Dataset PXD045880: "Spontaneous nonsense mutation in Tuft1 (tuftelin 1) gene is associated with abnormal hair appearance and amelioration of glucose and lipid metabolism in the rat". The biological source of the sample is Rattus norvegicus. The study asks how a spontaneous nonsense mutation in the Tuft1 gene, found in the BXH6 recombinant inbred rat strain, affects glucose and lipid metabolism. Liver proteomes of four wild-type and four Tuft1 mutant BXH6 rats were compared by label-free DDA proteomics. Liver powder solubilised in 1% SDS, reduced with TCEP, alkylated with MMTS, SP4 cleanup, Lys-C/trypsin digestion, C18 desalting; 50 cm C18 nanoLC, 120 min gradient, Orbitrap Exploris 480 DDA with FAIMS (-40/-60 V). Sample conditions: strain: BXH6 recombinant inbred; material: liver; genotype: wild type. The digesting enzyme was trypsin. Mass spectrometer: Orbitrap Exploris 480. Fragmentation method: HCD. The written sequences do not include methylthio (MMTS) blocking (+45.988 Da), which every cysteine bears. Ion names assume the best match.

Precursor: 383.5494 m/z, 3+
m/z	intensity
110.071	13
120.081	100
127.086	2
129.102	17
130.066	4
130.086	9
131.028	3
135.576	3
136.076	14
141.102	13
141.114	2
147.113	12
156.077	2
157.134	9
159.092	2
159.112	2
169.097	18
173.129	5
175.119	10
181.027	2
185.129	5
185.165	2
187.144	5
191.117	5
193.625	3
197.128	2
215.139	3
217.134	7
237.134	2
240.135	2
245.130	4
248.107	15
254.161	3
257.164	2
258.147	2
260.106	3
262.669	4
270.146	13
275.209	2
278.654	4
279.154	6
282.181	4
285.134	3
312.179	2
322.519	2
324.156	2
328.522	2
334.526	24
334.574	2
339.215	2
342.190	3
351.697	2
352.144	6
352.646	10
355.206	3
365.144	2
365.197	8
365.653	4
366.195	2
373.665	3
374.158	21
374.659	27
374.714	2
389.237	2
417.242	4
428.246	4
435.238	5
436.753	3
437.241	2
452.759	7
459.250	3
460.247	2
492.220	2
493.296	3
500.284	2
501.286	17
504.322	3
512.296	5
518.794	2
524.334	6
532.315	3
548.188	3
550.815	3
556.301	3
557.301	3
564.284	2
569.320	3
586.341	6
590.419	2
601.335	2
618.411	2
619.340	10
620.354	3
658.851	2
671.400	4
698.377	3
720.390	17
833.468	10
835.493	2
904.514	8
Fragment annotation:
  147.11 y1
  275.21 y2
  532.32 y4
  619.34 y5
  720.39 y6
  833.47 y7
  417.24 y7++
  904.51 y8
  452.76 y8++
  501.29 y9++
  334.53 y9+++
  245.13 b2
  129.10 y1-H2O
  130.09 y1-NH3
  193.63 y3-NH3++
  258.15 y4-NH3++
  601.34 y5-H2O
  351.70 y6-H2O++
  512.30 b5-H2O
  217.13 a2
  282.18 int. PAL
  120.08 immonium F
Proposed peptide: FPALTSEQKK, probability 99%
PTMs: none; Monoisotopic mass: 1147.6237 Da; Precursor mass error: +2.3 ppm; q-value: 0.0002; From protein: Fructose-bisphosphate aldolase B (Aldob, P00884); Residues: 5-14; Protein's organism: Rattus norvegicus